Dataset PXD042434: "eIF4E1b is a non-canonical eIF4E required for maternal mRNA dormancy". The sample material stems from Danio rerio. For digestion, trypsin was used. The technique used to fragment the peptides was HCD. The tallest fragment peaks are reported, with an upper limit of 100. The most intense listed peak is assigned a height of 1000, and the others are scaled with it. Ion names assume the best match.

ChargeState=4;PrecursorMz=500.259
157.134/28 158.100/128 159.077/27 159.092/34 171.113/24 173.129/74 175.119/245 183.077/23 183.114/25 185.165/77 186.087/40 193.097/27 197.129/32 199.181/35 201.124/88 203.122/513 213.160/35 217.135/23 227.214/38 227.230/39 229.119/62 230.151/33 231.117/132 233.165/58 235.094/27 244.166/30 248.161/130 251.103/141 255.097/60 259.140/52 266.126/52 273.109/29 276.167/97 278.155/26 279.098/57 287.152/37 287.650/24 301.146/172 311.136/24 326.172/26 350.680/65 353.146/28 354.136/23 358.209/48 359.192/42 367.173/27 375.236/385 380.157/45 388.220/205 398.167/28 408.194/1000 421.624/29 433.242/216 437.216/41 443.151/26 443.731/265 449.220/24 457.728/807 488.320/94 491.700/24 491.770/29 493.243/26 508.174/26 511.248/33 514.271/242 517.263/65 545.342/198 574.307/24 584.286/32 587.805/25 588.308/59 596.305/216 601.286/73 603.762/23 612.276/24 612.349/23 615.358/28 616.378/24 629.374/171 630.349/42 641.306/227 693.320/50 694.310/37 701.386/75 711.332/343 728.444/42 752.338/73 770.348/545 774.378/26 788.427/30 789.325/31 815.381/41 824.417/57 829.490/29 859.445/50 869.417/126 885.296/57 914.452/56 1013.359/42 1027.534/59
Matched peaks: 185.165 (int VL-CO), 186.087 (int GQ), 201.124 (int ID-CO), 213.160 (int VL), 229.119 (int ID), 230.151 (y2-H2O), 248.161 (y2), 251.103 (int DY-CO), 266.126 (b2), 279.098 (int DY), 301.146 (b5++), 350.680 (b6++), 358.209 (y3-H2O), 359.192 (y3-NH3), 367.173 (b3), 408.194 (b7++), 433.242 (y4), 449.220 (b8-NH3++), 457.728 (b8++), 514.271 (b9++), 584.286 (b15+++), 587.805 (b10++), 596.305 (y5), 601.286 (b5), 693.320 (y6-H2O), 694.310 (y6-NH3), 711.332 (y6), 815.381 (b7), 824.417 (y7), 914.452 (b8), 1027.534 (b9)
Match: HQTPHVDVLFIDYGQTK - near certain
Modifications: none
Formula: C91H136N24O27
Matched intensity: 45%
Bond coverage: 12 of 16
Observed mass: 1997.007 Da
Likely also present: MVEGFFDR [z=2] - 175.119 (y1), 231.117 (b2), 437.216 (y3), 641.306 (y5), 770.348 (y6), 869.417 (y7)